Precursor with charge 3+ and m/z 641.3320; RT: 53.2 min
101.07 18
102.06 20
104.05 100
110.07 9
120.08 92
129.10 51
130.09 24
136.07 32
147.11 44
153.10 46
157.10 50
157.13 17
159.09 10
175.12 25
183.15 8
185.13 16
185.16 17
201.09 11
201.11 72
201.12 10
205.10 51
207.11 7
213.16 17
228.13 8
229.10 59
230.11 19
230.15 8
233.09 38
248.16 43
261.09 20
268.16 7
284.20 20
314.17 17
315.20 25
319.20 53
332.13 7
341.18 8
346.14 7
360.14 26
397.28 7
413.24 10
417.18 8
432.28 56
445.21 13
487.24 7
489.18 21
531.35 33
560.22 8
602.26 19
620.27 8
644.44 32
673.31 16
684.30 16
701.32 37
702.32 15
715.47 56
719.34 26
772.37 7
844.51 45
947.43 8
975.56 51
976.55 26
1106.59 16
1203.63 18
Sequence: unidentified
Precursor neutral mass: 1920.974 Da

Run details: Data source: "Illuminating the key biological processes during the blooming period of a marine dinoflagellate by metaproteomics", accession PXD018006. The sample is from Prorocentrum donghaiense. Proteins were subjected to digestion with trypsin. Mass spectrometer Q Exactive HF, fragmentation HCD.